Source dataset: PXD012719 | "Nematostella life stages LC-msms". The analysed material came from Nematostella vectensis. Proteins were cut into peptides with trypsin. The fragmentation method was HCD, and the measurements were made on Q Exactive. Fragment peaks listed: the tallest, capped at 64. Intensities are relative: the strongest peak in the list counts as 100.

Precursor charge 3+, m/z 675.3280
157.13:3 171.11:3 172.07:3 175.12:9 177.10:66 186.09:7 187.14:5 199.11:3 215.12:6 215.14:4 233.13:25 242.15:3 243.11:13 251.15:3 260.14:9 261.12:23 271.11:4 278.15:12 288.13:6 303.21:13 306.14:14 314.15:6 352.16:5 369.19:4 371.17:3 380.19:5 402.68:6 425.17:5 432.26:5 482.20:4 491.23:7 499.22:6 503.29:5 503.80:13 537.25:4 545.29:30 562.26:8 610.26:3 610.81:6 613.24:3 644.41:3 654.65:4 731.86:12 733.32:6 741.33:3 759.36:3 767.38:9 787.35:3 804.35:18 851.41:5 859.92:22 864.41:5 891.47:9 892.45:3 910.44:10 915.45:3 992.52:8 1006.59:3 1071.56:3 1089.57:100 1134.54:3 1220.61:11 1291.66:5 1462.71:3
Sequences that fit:
- (cam)-FTGQAGNAMPTSC(cam)VLEKR, probability 85%
Modifications: carbamidomethylation on the N-terminus and carbamidomethylation on C13; Elemental formula: C84H138N26O28S2; Monoisotopic mass: 2022.9615 Da; Matched intensity: 68%; Backbone bonds with an ion: 13 of 17; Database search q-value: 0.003; Neutral mass: 2022.962 Da
Fragment annotation: 171.11 [internal PT-CO], 172.07 [internal GN], 175.12 [y(1)], 177.10 [a(1)], 186.09 [internal GQ], 199.11 [internal PT], 243.11 [internal AGN], 278.15 [a(2)], 288.13 [b(2)-H2O], 303.21 [y(2)], 306.14 [b(2)], 314.15 [internal GQAG], 371.17 [internal QAGN], 432.26 [y(3)], 491.23 [b(4)], 545.29 [y(9)^2+], 562.26 [b(5)], 610.81 [y(10)^2+], 644.41 [y(5)], 731.86 [y(13)^2+], 733.32 [b(7)], 767.38 [y(14)^2+], 851.41 [y(16)-NH3^2+], 859.92 [y(16)^2+], 891.47 [y(7)], 910.44 [y(17)^2+], 992.52 [y(8)], 1071.56 [y(9)-H2O], 1089.57 [y(9)], 1220.61 [y(10)], 1291.66 [y(11)], 1462.71 [y(13)]